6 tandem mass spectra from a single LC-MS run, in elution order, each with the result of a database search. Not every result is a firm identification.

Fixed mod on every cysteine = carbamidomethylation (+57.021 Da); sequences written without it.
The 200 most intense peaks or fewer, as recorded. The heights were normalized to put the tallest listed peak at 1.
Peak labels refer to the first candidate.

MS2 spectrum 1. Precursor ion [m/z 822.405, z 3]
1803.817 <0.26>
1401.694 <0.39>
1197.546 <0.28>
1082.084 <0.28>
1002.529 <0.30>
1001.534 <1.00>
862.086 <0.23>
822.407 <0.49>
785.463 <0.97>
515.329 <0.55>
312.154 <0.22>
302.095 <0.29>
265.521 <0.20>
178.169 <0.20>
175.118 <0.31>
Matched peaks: [(175.118, "y1 +R"), (515.329, "y4 +INL"), (785.463, "y7 +GNV"), (1001.534, "y9 +SE"), (1401.694, "y13"), (1002.529, "y9 13C")]
Hits:
- QSTQQFELTGEDVSEGNVINLR at M+1, 0.60
- other, 0.40

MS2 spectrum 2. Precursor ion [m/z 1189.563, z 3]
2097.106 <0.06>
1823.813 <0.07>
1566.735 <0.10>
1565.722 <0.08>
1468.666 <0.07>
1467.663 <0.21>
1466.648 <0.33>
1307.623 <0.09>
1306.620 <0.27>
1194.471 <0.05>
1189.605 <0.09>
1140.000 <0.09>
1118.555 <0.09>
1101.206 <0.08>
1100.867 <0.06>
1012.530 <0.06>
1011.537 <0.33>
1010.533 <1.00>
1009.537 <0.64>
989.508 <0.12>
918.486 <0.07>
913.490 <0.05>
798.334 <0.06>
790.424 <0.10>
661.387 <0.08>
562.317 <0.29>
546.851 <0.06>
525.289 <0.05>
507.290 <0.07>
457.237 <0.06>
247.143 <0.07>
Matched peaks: [(562.317, "y5"), (661.387, "y6 +V"), (790.424, "y7 +E"), (918.486, "y8 +Q"), (989.508, "y9 +A"), (1118.555, "y10 +E"), (1306.620, "y12 +GM"), (1466.648, "y13 +C"), (1565.722, "y14 +V"), (1307.623, "y12 13C"), (1467.663, "y13 13C"), (1468.666, "y13 13C2"), (1566.735, "y14 13C")]
Hits:
- NKVNGATLEDDDIEDLGSLVCGMEAQEVNTISK at M+2, 0.45
- NKVN(+0.98)GATLEDDDIEDLGSLVCGMEAQEVNTISK at M+1, 0.30
- N(+0.98)KVNGATLEDDDIEDLGSLVCGMEAQEVNTISK at M+1, 0.10
A deamidated peptide is hard to tell from a heavier isotope of the unmodified one.

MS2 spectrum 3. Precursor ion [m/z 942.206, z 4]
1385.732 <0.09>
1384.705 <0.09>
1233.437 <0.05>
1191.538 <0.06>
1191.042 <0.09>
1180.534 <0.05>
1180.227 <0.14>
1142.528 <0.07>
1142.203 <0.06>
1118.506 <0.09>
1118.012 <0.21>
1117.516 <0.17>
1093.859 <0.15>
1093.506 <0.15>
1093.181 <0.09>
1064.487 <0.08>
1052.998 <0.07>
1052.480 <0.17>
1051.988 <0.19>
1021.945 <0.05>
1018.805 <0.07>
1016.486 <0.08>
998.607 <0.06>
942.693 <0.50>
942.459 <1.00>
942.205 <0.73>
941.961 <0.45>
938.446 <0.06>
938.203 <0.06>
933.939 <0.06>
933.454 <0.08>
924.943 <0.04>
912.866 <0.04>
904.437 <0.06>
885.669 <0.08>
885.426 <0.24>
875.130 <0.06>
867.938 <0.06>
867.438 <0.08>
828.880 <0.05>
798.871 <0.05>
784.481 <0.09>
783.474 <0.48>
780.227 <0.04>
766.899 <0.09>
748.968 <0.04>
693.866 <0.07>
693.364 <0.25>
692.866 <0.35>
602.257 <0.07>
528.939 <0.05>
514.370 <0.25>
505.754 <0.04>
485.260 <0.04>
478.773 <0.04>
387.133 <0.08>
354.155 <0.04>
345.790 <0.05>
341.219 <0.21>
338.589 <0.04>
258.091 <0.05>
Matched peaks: [(514.370, "y4"), (783.474, "y7 +PGD"), (998.607, "y9 +SK"), (1384.705, "y12 +PCE"), (692.866, "y12²⁺"), (867.438, "y15²⁺ +AMF"), (924.943, "y16²⁺ +D"), (1093.181, "y28³⁺"), (1142.203, "y29³⁺ +F"), (341.219, "b3 +NIL"), (828.880, "b14²⁺"), (885.426, "b15²⁺ +I"), (1016.486, "b17²⁺ +FD"), (1051.988, "b18²⁺ +A"), (1117.516, "b19²⁺ +M"), (1191.042, "b20²⁺ +F"), (941.961, "p⁴⁺"), (258.091, "internal PC"), (387.133, "internal PCE"), (602.257, "internal PCESK"), (693.364, "y12²⁺ 13C"), (693.866, "y12²⁺ 13C2"), (784.481, "y7 13C"), (867.938, "y15²⁺ 13C"), (942.205, "p⁴⁺ 13C"), (942.459, "p⁴⁺ 13C2"), (1093.506, "y28³⁺ 13C"), (1118.012, "b19²⁺ 13C"), (1118.506, "b19²⁺ 13C2"), (1142.528, "y29³⁺ 13C"), (1191.538, "b20²⁺ 13C")]
Hits:
- NILFSHLDDNERSDIFDAMFPCESKPGDIIIR at M+1, 0.90
Share of listed intensity explained: 71%
Stretches of unproven order: N1-L3, S5-D14, P21-E23, S24-K25, P26-D28, I29-R32

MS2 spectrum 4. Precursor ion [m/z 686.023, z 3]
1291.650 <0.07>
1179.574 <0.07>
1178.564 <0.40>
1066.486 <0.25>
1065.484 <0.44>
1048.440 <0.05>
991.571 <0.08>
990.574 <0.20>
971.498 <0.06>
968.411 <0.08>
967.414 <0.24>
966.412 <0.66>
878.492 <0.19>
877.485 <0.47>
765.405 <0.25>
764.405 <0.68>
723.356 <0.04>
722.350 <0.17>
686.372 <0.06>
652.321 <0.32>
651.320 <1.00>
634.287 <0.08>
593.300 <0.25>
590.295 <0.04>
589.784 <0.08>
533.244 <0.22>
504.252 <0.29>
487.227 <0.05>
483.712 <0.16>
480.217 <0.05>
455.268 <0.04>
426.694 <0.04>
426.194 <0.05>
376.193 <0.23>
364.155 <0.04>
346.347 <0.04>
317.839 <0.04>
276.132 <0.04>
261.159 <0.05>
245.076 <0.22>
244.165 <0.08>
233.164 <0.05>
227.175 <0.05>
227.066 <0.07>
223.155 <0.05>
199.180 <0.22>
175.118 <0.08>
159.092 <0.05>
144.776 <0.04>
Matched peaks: [(175.118, "y1 +R"), (376.193, "y3 +NS"), (504.252, "y4 +Q"), (651.320, "y5 +F"), (764.405, "y6 +L"), (877.485, "y7 +L"), (990.574, "y8 +L"), (480.217, "b4"), (593.300, "b5 +L"), (722.350, "b6 +E"), (426.194, "b7²⁺ +E"), (966.412, "b8 +D"), (483.712, "b8²⁺"), (1065.484, "b9 +V"), (533.244, "b9²⁺"), (1178.564, "b10 +L"), (589.784, "b10²⁺"), (1291.650, "b11 +L"), (487.227, "y4-NH3"), (634.287, "y5-NH3"), (1048.440, "b9-NH3"), (223.155, "a2"), (199.180, "internal LL-CO"), (227.066, "internal ED-H2O"), (227.175, "internal LL"), (233.164, "internal LF-CO"), (245.076, "internal ED"), (261.159, "internal LF"), (276.132, "internal FQ"), (426.694, "b7²⁺ 13C"), (652.321, "y5 13C"), (723.356, "b6 13C"), (765.405, "y6 13C"), (878.492, "y7 13C"), (967.414, "b8 13C"), (968.411, "b8 13C2"), (991.571, "y8 13C"), (1066.486, "b9 13C"), (1179.574, "b10 13C")]
Hits:
- HIDNLEEDVLLLFQNSR at M+1, 0.99
Share of listed intensity explained: 94%
Stretches of unproven order: H1-N4, N15-S16

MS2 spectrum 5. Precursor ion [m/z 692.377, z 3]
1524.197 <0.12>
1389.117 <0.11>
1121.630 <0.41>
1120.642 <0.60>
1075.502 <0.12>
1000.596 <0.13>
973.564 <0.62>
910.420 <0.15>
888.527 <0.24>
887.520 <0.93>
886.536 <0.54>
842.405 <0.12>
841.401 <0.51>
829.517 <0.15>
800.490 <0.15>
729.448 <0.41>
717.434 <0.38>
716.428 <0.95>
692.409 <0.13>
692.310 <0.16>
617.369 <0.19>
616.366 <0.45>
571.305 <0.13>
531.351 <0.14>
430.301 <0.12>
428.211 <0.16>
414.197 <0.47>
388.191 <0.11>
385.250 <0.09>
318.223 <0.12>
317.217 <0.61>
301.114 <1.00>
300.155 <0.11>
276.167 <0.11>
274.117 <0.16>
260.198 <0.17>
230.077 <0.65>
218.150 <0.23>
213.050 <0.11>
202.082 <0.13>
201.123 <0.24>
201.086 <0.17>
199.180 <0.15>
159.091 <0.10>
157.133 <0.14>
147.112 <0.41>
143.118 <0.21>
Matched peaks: [(147.112, "y1 +K"), (260.198, "y2 +L"), (317.217, "y3 +G"), (430.301, "y4 +L"), (531.351, "y5 +T"), (716.428, "y7 +GQ"), (829.517, "y8 +I"), (886.536, "y9 +G"), (973.564, "y10 +S"), (1120.642, "y11 +F"), (887.520, "y17²⁺"), (230.077, "b2 +ND"), (301.114, "b3 +A"), (414.197, "b4 +L"), (841.401, "b8"), (213.050, "b2-NH3"), (202.082, "a2"), (300.155, "internal DAL"), (428.211, "internal IENA"), (318.223, "y3 13C"), (717.434, "y7 13C"), (842.405, "b8 13C")]
Hits:
- NDALIENAIFSGIGQTLGLK at M+1, 0.99
Share of listed intensity explained: 66%
Stretches of unproven order: N1-D2, I5-A8, G14-Q15

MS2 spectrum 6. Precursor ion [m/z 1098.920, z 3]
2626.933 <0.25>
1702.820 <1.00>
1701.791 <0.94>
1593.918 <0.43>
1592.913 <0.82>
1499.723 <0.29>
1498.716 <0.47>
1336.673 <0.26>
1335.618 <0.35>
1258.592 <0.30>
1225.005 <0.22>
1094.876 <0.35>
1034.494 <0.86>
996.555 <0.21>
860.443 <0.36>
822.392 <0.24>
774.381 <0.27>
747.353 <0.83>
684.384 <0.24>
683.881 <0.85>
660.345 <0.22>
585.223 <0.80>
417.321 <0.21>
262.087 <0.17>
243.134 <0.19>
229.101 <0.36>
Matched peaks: [(747.353, "y6"), (860.443, "y7 +I"), (1701.791, "y15"), (683.881, "b11²⁺"), (1592.913, "b13 +LL"), (684.384, "b11²⁺ 13C"), (1593.918, "b13 13C")]
Hits:
- EQLLLREELIELLPMVEEANAISQELDR at M+1, 0.60
- other, 0.40

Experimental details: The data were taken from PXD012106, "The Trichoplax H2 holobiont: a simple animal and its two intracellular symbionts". In terms of species, the sample is from Trichoplax sp. H2. Experimental condition: material: whole animals. Digestion protease: trypsin. Tandem mass spectra were obtained on Q Exactive by means of HCD fragmentation.